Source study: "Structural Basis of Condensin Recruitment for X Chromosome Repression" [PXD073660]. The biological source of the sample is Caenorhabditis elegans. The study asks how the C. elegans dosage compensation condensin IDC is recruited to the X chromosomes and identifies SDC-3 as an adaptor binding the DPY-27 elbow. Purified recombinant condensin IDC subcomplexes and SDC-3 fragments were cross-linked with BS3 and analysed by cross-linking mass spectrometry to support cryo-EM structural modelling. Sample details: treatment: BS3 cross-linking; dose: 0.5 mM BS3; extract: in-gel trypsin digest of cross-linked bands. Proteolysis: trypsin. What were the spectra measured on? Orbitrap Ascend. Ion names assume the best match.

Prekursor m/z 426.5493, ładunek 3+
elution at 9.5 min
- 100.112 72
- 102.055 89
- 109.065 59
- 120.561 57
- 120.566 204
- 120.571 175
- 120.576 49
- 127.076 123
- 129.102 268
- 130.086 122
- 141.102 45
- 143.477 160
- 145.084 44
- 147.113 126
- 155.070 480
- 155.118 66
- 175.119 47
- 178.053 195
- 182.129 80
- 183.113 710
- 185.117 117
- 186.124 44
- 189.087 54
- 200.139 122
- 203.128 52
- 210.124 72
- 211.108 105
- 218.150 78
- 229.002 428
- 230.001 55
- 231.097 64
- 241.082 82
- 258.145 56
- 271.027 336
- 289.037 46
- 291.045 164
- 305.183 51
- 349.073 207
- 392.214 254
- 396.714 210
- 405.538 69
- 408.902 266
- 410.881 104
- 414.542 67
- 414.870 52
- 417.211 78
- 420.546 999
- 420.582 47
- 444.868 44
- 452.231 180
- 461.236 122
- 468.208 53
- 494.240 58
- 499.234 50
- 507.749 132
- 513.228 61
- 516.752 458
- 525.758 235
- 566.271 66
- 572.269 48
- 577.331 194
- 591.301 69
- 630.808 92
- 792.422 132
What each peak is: 420.546 -> precursor-18^3, 516.752 -> y9-18^2, 129.102 -> y1-18, 392.214 -> y4, 525.758 -> y9^2, 396.714 -> y7^2, 577.331 -> y5, 452.231 -> y8-18^2, 792.422 -> y7, 147.113 -> y1, 130.086 -> y1-17, 461.236 -> y8^2, 200.139 -> a2, 211.108 -> b2-17, 102.055 -> imm. E, 218.150 -> y2, 210.124 -> b2-18, 566.271 -> b10^2, 468.208 -> b4-18, 305.183 -> y3
Proposed peptide: QVEESQK[Carbamidomethyl]SSAK, probability 90%
Modified residues: carbamidomethylation on K7
Share of listed intensity explained: 42%
Species: Caenorhabditis elegans
Precursor neutral mass: 1276.626 Da